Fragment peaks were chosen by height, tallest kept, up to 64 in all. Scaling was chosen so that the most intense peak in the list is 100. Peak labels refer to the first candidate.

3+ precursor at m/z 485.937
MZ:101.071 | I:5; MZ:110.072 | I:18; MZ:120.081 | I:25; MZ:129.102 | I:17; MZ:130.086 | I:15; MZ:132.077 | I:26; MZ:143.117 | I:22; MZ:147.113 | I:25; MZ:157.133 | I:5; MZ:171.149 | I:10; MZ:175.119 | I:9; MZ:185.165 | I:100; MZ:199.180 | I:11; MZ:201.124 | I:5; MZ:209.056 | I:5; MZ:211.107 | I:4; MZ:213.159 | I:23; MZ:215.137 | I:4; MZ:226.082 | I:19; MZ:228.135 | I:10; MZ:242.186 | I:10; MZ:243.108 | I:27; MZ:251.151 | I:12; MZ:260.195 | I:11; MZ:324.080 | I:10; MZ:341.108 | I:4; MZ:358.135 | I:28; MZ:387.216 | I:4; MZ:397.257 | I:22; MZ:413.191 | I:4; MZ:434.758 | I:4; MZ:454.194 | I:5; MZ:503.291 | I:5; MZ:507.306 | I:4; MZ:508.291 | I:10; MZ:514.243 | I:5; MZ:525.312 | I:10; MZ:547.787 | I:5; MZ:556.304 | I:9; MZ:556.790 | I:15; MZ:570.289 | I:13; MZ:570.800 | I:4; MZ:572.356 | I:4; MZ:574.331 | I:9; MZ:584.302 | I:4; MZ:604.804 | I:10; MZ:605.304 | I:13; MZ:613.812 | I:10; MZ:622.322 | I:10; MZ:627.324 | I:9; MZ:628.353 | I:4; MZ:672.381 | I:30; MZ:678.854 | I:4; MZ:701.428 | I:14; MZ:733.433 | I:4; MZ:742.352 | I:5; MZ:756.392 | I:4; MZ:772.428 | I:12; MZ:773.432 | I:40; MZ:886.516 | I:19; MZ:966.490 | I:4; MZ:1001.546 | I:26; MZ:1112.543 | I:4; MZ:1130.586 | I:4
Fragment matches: 147.11 (y1 +K) | 260.20 (y2 +I) | 397.26 (y3 +H) | 525.31 (y4 +Q) | 672.38 (y5 +F) | 773.43 (y6 +T) | 387.22 (y6²⁺) | 886.52 (y7 +L) | 1001.55 (y8 +D) | 622.32 (y10²⁺ +NQ) | 678.85 (y11²⁺ +L) | 213.16 (b2 +VL) | 570.29 (b5 +NQD) | 129.10 (y1-H2O) | 130.09 (y1-NH3) | 242.19 (y2-H2O) | 507.31 (y4-H2O) | 508.29 (y4-NH3) | 756.39 (y6-NH3) | 434.76 (y7-H2O²⁺) | 556.30 (y9-H2O²⁺) | 556.79 (y9-NH3²⁺) | 613.81 (y10-NH3²⁺) | 185.17 (a2) | 215.14 (internal LT) | 228.14 (internal LN) | 243.11 (internal NQ) | 251.15 (internal HI) | 358.14 (internal NQD) | 413.19 (internal FQH) | 514.24 (internal TFQH) | 101.07 (imm(Q)) | 110.07 (imm(H)) | 120.08 (imm(F))
Candidates:
#1 VLNQDLTFQHIK (high)
Matched intensity: 70%
Protein: Lysophospholipase-like protein 1 (LYPLAL1, Q5VWZ2)
Residues: 44-55
Neutral mass: 1454.789 Da

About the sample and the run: Organism(s): Homo sapiens. Experimental condition: run type: fraction series; strain: MHCC97H; material: cells; health: hepatocellular carcinoma; method: Q Exactive, data-dependent LC-MS/MS; fraction: fraction 11. Peptide fragmentation: HCD.